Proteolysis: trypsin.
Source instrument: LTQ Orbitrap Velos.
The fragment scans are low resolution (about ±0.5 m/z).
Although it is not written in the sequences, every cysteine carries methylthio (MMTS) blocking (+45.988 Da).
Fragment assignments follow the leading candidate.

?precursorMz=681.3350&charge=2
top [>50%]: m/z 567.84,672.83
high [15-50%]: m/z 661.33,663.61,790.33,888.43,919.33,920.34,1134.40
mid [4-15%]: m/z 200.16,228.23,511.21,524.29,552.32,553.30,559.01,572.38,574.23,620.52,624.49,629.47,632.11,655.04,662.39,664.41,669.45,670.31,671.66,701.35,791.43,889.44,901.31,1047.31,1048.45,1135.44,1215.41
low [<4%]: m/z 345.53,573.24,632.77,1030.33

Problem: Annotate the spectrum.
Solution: a2+ (200.16), b2+ (228.23), y9++ (524.29), y10-H2O++ (559.01), y10++ (567.84), b5+ (572.38), b5+ isotope (573.24), y5+ (574.23), y11++ (624.49), y6+ (661.33), y6+ isotope (662.39), b6+ (701.35), y7+ (790.33), y7+ isotope (791.43), y8-H2O+ (901.31), y8+ (919.33), y8+ isotope (920.34), y9+ (1047.31), y9+ isotope (1048.45), y10+ (1134.40), y10+ isotope (1135.44), b11+ (1215.41)

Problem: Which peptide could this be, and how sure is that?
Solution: NISKEESNQGQK, 99%

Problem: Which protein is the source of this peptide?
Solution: Beta-centractin (BEMITA_LOCUS12358, A0A9P0F9M9), residues 227 to 238.